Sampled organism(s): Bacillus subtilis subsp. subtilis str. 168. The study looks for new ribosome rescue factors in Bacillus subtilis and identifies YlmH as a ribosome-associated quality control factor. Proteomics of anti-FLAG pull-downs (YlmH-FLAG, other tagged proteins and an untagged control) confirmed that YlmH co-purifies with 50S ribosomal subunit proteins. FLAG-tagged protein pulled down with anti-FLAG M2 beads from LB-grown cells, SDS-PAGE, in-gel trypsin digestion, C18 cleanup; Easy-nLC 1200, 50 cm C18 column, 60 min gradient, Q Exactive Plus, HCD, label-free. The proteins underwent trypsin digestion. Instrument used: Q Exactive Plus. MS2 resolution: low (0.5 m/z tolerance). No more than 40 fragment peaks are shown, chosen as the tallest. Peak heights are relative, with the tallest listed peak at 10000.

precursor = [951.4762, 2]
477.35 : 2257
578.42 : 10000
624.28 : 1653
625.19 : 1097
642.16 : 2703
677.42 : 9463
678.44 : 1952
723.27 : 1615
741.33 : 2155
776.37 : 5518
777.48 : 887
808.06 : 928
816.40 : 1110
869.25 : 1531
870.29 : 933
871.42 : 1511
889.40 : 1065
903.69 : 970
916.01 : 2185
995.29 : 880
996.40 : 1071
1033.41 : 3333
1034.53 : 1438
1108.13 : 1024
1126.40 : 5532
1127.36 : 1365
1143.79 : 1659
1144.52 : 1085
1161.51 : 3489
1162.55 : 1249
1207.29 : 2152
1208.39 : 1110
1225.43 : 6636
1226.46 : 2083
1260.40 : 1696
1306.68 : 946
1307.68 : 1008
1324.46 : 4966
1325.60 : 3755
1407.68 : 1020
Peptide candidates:
- (ac)-EVNQEVQSGLVVTDNTK (90%)
PTMs: acetylation on the N-terminus
Elemental formula: C79H132N22O32
Theoretical neutral mass: 1900.9378 Da
Cleavages seen: 9 of 16
Taxon: Bacillus subtilis
Precursor neutral mass: 1900.938 Da
Ions assigned: 477.35: y4+, 578.42: y5+, 624.28: b5-H2O+, 642.16: b5+, 677.42: y6+, 678.44: y6+ isotope, 723.27: b6-H2O+, 741.33: b6+, 776.37: y7+, 777.48: y7+ isotope, 816.40: y15++, 869.25: b7+, 870.29: b7+ isotope, 871.42: y8-H2O+, 889.40: y8+, 995.29: b9-H2O+, 996.40: b9-NH3+, 1033.41: y10+, 1034.53: y10+ isotope, 1126.40: b10+, 1127.36: b10+ isotope, 1144.52: y11-NH3+, 1161.51: y11+, 1162.55: y11+ isotope, 1225.43: b11+, 1226.46: b11+ isotope, 1260.40: y12+, 1306.68: b12-H2O+, 1307.68: b12-NH3+, 1324.46: b12+, 1325.60: b12+ isotope, 1407.68: b13-H2O+